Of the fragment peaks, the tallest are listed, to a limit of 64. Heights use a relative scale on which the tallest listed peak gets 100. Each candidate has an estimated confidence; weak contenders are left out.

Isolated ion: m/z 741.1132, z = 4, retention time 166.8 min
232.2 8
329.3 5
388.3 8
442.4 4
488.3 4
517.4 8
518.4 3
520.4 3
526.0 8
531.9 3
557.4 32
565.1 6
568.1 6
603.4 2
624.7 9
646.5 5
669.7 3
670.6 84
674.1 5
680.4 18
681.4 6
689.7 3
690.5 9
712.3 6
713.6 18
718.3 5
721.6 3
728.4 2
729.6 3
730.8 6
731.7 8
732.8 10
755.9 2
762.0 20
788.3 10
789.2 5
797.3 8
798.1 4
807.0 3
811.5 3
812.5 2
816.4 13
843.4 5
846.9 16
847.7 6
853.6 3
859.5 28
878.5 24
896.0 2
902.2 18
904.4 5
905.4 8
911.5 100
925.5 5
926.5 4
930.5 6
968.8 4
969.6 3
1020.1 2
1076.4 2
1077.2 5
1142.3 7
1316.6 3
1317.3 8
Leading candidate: [+229.1629]-HAHLTDTEIMTLVDETNMYEGVGR
Probability correct: 0.99
Runners-up: none in contention
Calculated mass: 2960.4211 Da
Intensity explained: 38%
Cleavages seen: 10 of 23
Protein match: Prefoldin subunit 1 (PFDN1, O60925)
Protein's organism: Homo sapiens
Precursor neutral mass: 2960.424 Da
Assignments:
ion	m/z
y2	232.2
y4	388.3
y5	517.4
y5 M+1	518.4
b12-H2O^3	526.0
b3-H2O	557.4
b9^2	624.7
b4-H2O	670.6
y6	680.4
y6 M+1	681.4
y13-H2O^2	732.8
b12-H2O^2	788.3
b12^2	797.3
y7	811.5
b13^2	846.9
y8	925.5
b15^2	968.8

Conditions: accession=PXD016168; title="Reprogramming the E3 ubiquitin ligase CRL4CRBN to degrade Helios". The biological material was derived from Homo sapiens. The sample: run type: fraction series; strain: Jurkat; material: cells; health: T-cell acute lymphoblastic leukemia cell line; time: 4 hours; tmt channels: vehicle (DMSO) x3, ALV1 1 µM, ALV2 1 µM; fraction: 19. Cleaved with trypsin. Instrument and fragmentation method: Orbitrap Fusion Lumos, CID. Fragment m/z values are accurate only to about 0.5.